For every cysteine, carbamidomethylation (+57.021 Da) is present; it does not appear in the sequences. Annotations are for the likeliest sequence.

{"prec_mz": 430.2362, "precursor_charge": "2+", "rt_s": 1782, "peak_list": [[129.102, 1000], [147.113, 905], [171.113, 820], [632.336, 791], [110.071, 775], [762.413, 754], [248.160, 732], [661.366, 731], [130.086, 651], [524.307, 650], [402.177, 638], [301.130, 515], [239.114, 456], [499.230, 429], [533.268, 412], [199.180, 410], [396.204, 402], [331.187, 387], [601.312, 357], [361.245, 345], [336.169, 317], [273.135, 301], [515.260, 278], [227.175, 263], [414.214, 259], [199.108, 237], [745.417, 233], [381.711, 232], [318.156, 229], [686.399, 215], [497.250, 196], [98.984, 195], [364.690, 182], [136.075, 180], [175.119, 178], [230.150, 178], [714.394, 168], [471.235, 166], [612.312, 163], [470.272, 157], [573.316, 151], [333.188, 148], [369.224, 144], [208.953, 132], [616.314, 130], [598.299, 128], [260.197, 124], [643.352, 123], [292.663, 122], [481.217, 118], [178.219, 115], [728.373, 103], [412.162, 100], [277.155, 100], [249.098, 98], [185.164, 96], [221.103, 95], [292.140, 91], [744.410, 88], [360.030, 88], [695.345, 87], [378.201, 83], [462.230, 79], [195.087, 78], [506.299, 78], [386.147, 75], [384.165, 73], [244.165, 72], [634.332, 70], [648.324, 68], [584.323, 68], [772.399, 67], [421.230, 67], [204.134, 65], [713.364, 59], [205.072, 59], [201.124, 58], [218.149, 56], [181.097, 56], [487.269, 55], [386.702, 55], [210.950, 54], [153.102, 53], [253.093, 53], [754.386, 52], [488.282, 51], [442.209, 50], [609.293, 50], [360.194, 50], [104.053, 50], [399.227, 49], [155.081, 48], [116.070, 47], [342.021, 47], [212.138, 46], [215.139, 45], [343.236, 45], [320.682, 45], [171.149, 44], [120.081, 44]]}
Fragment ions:
y1	147.113
y2	248.160
y3	361.245
y4	524.307
y5	661.366
y5 2+	331.187
y6	762.413
y6 2+	381.711
b2	199.108
b3	336.169
b4	499.230
b5	612.312
b6	713.364
y1-H2O	129.102
y1-NH3	130.086
y2-H2O	230.150
y3-H2O	343.236
y4-H2O	506.299
y5-H2O	643.352
y6-H2O	744.410
b2-H2O	181.097
b3-H2O	318.156
b4-H2O	481.217
b6-H2O	695.345
a2	171.113
a4	471.235
a5	584.323
precursor-H2O 2+	421.230
internal LT	215.139
internal TH-H2O	221.103
internal TH	239.114
internal HY-CO	273.135
internal YL	277.155
internal HY	301.130
internal YLT-H2O	360.194
internal YLT	378.201
internal THY-H2O	384.165
internal THY	402.177
internal HYL	414.214
internal THYL	515.260
immonium H	110.071
immonium Y	136.075
Possible peptides:
1. PTHYLTK (0.99)
Modifications: none
Precursor mass error: -2.4 ppm
Matched intensity: 64%
Bonds covered: 6 of 6
Taxon: Homo sapiens
Measured neutral mass: 858.458 Da
Peptide ends: one end was not made by the enzyme
Order not fixed by the main ion series: none

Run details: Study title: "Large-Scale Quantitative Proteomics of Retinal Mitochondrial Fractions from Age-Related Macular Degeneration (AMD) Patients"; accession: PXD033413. Sample source (organism): Homo sapiens. Recorded for this sample: material: retinal pigment epithelium, organelle-enriched fraction; clinical group: no AMD (Minnesota Grading System stage 1). Enzyme: trypsin. Recorded on Orbitrap Fusion Lumos.